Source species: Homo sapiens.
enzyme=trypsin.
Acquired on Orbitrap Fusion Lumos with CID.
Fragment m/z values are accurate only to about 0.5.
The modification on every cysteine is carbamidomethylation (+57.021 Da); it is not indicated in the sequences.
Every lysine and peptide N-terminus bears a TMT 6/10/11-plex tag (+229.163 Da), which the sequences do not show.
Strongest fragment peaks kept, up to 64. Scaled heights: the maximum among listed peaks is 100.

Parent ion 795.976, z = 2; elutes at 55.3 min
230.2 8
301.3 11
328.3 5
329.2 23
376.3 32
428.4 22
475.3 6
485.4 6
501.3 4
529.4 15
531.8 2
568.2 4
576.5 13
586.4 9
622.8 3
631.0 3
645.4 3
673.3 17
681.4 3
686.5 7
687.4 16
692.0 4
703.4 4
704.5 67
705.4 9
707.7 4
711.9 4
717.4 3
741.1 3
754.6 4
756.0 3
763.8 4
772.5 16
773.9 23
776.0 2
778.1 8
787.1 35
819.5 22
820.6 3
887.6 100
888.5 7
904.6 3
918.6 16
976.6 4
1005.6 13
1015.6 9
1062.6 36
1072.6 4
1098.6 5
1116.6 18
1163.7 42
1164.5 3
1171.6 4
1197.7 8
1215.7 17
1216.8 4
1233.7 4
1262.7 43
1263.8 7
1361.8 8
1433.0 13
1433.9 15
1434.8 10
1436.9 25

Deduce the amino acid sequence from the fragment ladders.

In neutral form, the 2+ precursor at m/z 795.976 has a mass of 1589.937 Da.

y ladder as read from the C-terminus, with water plus a proton (19.018) as the base:
y1 376.3: +357.3 = K(+229.16)
y2 475.3: +99.0 = V
y3 576.5: +101.2 = T
y4 704.5: +128.0 = Q
y5 819.5: +115.0 = D
y6 918.6: +99.1 = V
y7 1005.6: +87.0 = S
y8 1062.6: +57.0 = G
y9 1163.7: +101.1 = T
y10 1262.7: +99.0 = V
MH+ exceeds the last y ion by 328.2, corresponding to V with the terminal +229.16

b series | from N-terminus | start H+ (1.007):
b1 329.2: +328.2 = V with the terminal +229.16
b2 428.4: +99.2 = V
b3 529.4: +101.0 = T
b4 586.4: +57.0 = G
b5 673.3: +86.9 = S
b6 772.5: +99.2 = V
b7 887.6: +115.1 = D
b8 1015.6: +128.0 = Q
b9 1116.6: +101.0 = T
b10 1215.7: +99.1 = V
From the end of the b ladder to the whole peptide (MH+, less water): 357.2 = K(+229.16)

matched_peptide = VVTGSVDQTVK; calculated_mass = 1589.939 Da.

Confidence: near certain, 99%
Assignments: 376.3 y1, 475.3 y2, 576.5 y3, 704.5 y4, 819.5 y5, 918.6 y6, 1005.6 y7, 1062.6 y8, 531.8 y8²⁺, 1163.7 y9, 1262.7 y10, 329.2 b1, 428.4 b2, 529.4 b3, 586.4 b4, 673.3 b5, 772.5 b6, 887.6 b7, 1015.6 b8, 1116.6 b9, 1215.7 b10, 686.5 y4-H2O, 687.4 y4-NH3, 622.8 y10-H2O²⁺, 754.6 b6-H2O, 1098.6 b9-H2O, 1197.7 b10-H2O, 301.3 a1, 501.3 a3, 645.4 a5, 787.1 prec-H2O²⁺, 705.4 y4 M+1, 820.6 y5 M+1, 888.5 b7 M+1, 1164.5 y9 M+1, 1216.8 b10 M+1, 1263.8 y10 M+1